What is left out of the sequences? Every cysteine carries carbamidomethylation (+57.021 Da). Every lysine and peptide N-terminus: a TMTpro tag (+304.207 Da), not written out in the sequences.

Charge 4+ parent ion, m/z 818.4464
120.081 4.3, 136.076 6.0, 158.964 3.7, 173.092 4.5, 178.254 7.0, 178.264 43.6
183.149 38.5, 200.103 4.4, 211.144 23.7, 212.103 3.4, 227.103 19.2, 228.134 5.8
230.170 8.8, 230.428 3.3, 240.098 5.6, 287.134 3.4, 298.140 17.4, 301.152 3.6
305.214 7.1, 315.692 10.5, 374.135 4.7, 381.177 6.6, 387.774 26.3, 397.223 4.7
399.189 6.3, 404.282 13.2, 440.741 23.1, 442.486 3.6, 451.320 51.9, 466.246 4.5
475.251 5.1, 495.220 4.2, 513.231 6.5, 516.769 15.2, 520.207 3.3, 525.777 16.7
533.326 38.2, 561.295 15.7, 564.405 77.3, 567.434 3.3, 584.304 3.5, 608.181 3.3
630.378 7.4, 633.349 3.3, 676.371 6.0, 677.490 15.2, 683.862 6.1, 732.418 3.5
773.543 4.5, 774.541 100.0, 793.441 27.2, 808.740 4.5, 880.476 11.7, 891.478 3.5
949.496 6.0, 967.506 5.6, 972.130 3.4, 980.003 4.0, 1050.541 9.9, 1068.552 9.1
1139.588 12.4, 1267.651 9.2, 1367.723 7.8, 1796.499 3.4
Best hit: VEPYSSTAQVQFDEPEATGGVPILK
Match probability: 0.90
Mods: only the fixed ones
Calculated monoisotopic mass: 3269.7317 Da
Intensity explained: 70%
Bond coverage: 13 of 24
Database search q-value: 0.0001
Protein match: Neural cell adhesion molecule 1 (Ncam1, P13595)
Location: 509-533
Precursor neutral mass: 3269.756 Da
Peaks accounted for:
120.081 4.3 imm F, 136.076 6.0 imm Y, 158.964 3.7 unknown, 173.092 4.5 int(TA), 178.254 7.0 unknown, 178.264 43.6 unknown
183.149 38.5 int(PI-CO), 200.103 4.4 int(AQ), 211.144 23.7 int(PI), 212.103 3.4 unknown, 227.103 19.2 int(EP), 228.134 5.8 int(QV)
230.170 8.8 unknown, 230.428 3.3 unknown, 240.098 5.6 unknown, 287.134 3.4 int(ATGG), 298.140 17.4 int(PEA), 301.152 3.6 int(TAQ)
305.214 7.1 tag ion, 315.692 10.5 unknown, 374.135 4.7 unknown, 381.177 6.6 unknown, 387.774 26.3 y4²⁺, 397.223 4.7 unknown
399.189 6.3 int(PEAT), 404.282 13.2 b1, 440.741 23.1 unknown, 442.486 3.6 unknown, 451.320 51.9 y1, 466.246 4.5 unknown
475.251 5.1 unknown, 495.220 4.2 unknown, 513.231 6.5 int(PEATGG), 516.769 15.2 unknown, 520.207 3.3 int(QFDE), 525.777 16.7 unknown
533.326 38.2 b2, 561.295 15.7 unknown, 564.405 77.3 y2, 567.434 3.3 unknown, 584.304 3.5 unknown, 608.181 3.3 unknown
630.378 7.4 b3, 633.349 3.3 unknown, 676.371 6.0 unknown, 677.490 15.2 y3, 683.862 6.1 unknown, 732.418 3.5 unknown
773.543 4.5 unknown, 774.541 100.0 y4, 793.441 27.2 b4, 808.740 4.5 unknown, 880.476 11.7 b5, 891.478 3.5 unknown
949.496 6.0 b6-H2O, 967.506 5.6 b6, 972.130 3.4 unknown, 980.003 4.0 unknown, 1050.541 9.9 b7-H2O, 1068.552 9.1 b7
1139.588 12.4 b8, 1267.651 9.2 b9, 1367.723 7.8 unknown, 1796.499 3.4 unknown

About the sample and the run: The specimen is from Mus musculus. Sample conditions: material: heart. Protease: trypsin. For these measurements the instrument was Orbitrap Fusion Lumos and fragmentation was done by HCD.